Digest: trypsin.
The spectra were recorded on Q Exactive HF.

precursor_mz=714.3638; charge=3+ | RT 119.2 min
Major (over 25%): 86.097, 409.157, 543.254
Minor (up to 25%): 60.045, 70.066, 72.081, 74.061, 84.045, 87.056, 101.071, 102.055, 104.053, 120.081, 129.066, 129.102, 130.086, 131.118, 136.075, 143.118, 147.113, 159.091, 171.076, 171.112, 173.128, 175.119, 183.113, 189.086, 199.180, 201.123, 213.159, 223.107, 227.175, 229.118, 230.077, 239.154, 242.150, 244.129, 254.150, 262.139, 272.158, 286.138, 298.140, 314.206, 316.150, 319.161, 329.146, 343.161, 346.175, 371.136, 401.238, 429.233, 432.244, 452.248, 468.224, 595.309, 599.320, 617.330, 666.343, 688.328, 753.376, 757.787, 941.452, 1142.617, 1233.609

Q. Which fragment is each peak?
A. 60.045 imm S; 70.066 imm P; 74.061 y1++; 84.045 imm Q-NH3; 86.097 imm L/I; 87.056 imm N; 101.071 imm Q; 120.081 imm F; 129.102 y1-H2O; 130.086 y1-NH3; 136.075 imm Y; 143.118 LG-CO internal; 147.113 y1; 171.076 ST-H2O internal; 171.112 LG internal; 173.128 a2; 183.113 b2-H2O; 189.086 ST internal; 201.123 b2; 229.118 LD internal; 230.077 DN internal; 242.150 LQ internal; 244.129 y2-H2O; 254.150 b3-H2O; 262.139 y2; 272.158 b3; 286.138 LGD internal; 319.161 y3; 343.161 LDN internal; 346.175 PTF internal; 432.244 y4; 452.248 b5-H2O; 595.309 y5; 599.320 b6-H2O; 617.330 b6; 666.343 y6; 688.328 PTFLDN internal; 753.376 y7; 941.452 y9

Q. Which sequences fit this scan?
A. LSAPTFLDNLQSTSAYLGDK
Match confidence: 0.99

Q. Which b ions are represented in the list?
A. b2, b3 and b6.

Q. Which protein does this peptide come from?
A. acetylornithine transaminase (CNAG_00622, J9VM27), residues 358 to 377.